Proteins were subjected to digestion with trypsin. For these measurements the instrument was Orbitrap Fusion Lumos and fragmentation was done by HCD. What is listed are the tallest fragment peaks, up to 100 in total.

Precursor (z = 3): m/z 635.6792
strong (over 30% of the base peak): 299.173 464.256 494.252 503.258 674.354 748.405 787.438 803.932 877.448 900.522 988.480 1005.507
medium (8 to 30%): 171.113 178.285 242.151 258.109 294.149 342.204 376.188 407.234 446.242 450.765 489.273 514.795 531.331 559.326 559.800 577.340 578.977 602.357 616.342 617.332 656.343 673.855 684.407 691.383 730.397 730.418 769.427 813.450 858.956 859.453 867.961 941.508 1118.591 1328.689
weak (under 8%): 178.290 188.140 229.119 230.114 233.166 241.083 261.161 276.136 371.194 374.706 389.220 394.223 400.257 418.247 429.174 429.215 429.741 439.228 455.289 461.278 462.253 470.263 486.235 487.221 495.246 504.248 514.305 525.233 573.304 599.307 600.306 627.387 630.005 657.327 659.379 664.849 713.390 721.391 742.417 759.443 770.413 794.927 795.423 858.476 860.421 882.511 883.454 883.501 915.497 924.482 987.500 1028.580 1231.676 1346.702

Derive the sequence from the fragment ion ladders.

The precursor at m/z 635.6792 with charge 3+ has a neutral mass of 1904.016 Da.

y series (read from the C-terminus; start 19.018, water plus a proton):
y2 294.149: +275.131 = a gap (could be F + Q, or K + M(+15.99), in either order)
y3 407.234: +113.085 = L/I
y4 464.256: +57.022 = G
y5 577.340: +113.084 = L/I
y6 691.383: +114.043 = N
y7 748.405: +57.022 = G
y8 877.448: +129.043 = E
y9 1005.507: +128.059 = Q
y10 1118.591: +113.084 = L/I
y11 1231.676: +113.085 = L/I
y12 1346.702: +115.026 = D
The whole peptide (MH+) lies 558.32 above the last y ion, matching a gap, not read here

With a proton (1.007) as the starting point, the b ladder from the N-terminus reads:
b2 171.113: +170.106 = a gap (could be A + V, or G + L/I, in either order)
b3 299.173: +128.060 = Q
b4 446.242: +147.069 = F
b5 559.326: +113.084 = L/I
b6 674.354: +115.028 = D
b7 787.438: +113.084 = L/I
b8 900.522: +113.084 = L/I
b9 1028.580: +128.058 = Q
b? 1328.689: +300.109 = a gap (could be H + Y, or N + W, in either order)

Result: {170.106}QFLDLLQEGNLGL{275.131}, incomplete where a mass is shown. L is written for L/I.

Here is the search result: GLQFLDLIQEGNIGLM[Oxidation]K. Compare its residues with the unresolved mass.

- GL: calculated 170.106, observed 170.106
- M[Oxidation]K: calculated 275.130, observed 275.131
Peptide mass: 1904.008 Da (calculated).

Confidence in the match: confident, 99%
Peak labels: b2 171.113; int LD 229.119; int QE-28 230.114; int FL-28 233.166; int LQ 242.151; int QE 258.109; int FL 261.161; y2-18 276.136; y2 294.149; b3 299.173; int LDL 342.204; int IQE 371.194; y7(2+) 374.706; int FLD 376.188; y3-18 389.220; y4-64 400.257; y3 407.234; a4 418.247; int QEGN 429.174; b4-17 429.215; y8(2+) 439.228; b4 446.242; int LDLI 455.289; y4 464.256; int DLIQ 470.263; int FLDL 489.273; y9-18(2+) 494.252; y9(2+) 503.258; int QFLD 504.248; a5 531.331; b5 559.326; y10(2+) 559.800; y5 577.340; y15(3+) 578.977; y11(2+) 616.342; y6-64 627.387; parent-17(3+) 630.005; b6-18 656.343; b6-17 657.327; y12-18(2+) 664.849; y12(2+) 673.855; b6 674.354; y7-64 684.407; y6 691.383; y13-18(2+) 721.391; y13(2+) 730.397; y7 748.405; a7 759.443; b7-18 769.427; b7-17 770.413; b7 787.438; y14-18(2+) 794.927; y14-17(2+) 795.423; y14(2+) 803.932; y8-64 813.450; y15-18(2+) 858.956; y15-17(2+) 859.453; y8-17 860.421; y15(2+) 867.961; y8 877.448; b8-18 882.511; b8-17 883.501; b8 900.522; y16-18(2+) 915.497; y9-64 941.508; y9-18 987.500; y9-17 988.480; y9 1005.507; b9 1028.580; y10 1118.591; y11 1231.676; b12 1328.689; y12 1346.702